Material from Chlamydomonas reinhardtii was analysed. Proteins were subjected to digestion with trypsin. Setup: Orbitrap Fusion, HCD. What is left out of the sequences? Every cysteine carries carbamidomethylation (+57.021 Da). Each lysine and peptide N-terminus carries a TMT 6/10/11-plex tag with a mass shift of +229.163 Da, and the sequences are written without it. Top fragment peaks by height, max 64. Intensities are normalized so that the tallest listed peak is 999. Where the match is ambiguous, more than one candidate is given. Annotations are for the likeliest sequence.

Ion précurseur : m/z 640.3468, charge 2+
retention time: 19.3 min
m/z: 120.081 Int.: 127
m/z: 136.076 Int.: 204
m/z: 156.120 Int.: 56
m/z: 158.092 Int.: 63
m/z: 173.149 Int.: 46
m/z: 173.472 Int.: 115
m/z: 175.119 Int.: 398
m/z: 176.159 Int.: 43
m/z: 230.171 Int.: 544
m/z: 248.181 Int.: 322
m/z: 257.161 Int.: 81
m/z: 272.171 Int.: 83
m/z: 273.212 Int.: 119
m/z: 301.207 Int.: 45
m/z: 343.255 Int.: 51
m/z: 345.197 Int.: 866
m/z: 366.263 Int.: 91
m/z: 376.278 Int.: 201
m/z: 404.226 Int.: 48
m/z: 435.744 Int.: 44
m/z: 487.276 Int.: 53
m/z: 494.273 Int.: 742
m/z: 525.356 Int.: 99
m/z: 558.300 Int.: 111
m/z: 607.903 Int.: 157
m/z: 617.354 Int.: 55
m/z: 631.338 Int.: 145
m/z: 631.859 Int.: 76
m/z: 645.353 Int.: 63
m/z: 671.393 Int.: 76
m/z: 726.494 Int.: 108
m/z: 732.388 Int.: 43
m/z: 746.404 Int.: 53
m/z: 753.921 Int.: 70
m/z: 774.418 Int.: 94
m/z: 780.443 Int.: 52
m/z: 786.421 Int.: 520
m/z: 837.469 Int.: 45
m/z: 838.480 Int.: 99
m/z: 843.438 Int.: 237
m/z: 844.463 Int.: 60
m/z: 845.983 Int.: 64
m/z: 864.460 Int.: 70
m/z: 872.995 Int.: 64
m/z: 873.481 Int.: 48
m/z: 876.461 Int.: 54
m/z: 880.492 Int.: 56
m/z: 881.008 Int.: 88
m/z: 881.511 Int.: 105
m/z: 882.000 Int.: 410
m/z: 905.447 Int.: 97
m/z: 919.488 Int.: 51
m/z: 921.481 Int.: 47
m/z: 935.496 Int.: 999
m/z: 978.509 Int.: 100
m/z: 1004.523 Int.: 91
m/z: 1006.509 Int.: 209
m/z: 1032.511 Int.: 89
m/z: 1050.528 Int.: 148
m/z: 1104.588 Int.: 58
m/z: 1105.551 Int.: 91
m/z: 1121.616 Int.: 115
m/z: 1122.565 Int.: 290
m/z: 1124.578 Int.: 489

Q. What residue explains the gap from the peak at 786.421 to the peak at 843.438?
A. gap=57.017; residue=glycine (G); residue mass=57.021

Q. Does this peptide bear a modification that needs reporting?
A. Yes, as follows: deamidation on N1.

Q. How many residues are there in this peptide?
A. A total of 10 residues.

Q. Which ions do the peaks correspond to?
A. y1 +R = 175.119, y4 +GYV = 494.273, y8 = 864.460, y9 +A = 935.496, b1 +N[Deamidated] = 345.197, b3 +AA = 487.276, b5 +AL = 671.393, b6 +D = 786.421, b7 +G = 843.438, b8 +Y = 1006.509, y1-17 = 158.092, y2-17 = 257.161, a8 = 978.509, precursor-18^2 = 631.338, Imm-Y = 136.076, cleaved tag = 230.171

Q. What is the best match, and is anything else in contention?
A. {"N[Deamidated]AAALDGYVR": "99%"}

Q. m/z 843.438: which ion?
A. At m/z 843.438: b7, corresponding to the first 7 residues (NAAALDG), charge 1+.

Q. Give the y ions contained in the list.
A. y1, y4, y8 and y9.